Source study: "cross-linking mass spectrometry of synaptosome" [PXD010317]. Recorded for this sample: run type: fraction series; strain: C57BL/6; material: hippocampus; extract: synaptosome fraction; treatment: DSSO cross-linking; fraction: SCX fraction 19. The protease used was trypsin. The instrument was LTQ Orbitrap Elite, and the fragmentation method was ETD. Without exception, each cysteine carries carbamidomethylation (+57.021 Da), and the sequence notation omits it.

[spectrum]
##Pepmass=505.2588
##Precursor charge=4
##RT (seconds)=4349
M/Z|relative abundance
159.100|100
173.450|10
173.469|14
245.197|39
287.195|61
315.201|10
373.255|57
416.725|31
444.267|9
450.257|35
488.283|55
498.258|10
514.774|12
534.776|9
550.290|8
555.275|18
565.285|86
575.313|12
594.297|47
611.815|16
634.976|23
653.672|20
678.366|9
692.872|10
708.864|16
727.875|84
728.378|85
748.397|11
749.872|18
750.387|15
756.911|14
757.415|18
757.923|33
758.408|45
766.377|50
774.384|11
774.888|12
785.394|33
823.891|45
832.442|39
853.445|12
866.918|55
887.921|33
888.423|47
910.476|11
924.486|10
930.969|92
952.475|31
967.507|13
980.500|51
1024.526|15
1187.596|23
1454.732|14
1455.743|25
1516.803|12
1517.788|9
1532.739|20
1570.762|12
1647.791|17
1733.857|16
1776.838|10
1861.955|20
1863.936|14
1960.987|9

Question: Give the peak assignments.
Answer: 159.100 -> z1 +R | 287.195 -> z2 +K | 450.257 -> z3 +Y | 565.285 -> z4 +D | 678.366 -> z5 +I | 832.442 -> z7 +GP | 416.725 -> z7^2 | 498.258 -> z8^2 +Y | 555.275 -> z10^2 +GG | 766.377 -> z14^2 | 823.891 -> z15^2 +D | 887.921 -> z16^2 +Q | 634.976 -> z17^3 +K | 245.197 -> c2 +VK | 373.255 -> c3 +Q | 488.283 -> c4 +D | 910.476 -> c8 | 967.507 -> c9 +G | 1024.526 -> c10 +G | 1187.596 -> c11 +Y | 594.297 -> c11^2 | 1454.732 -> c14 +GPI | 727.875 -> c14^2 | 785.394 -> c15^2 +D | 866.918 -> c16^2 +Y | 930.969 -> c17^2 +K | 1647.791 -> z15+H | 728.378 -> c14^2 13C | 888.423 -> z16^2 13C

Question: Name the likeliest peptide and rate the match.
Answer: VKQDMPPPGGYGPIDYKR (secure)

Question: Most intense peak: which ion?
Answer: Ion: z1. m/z: 159.100. Corresponds to the last residue (R), charge 1+.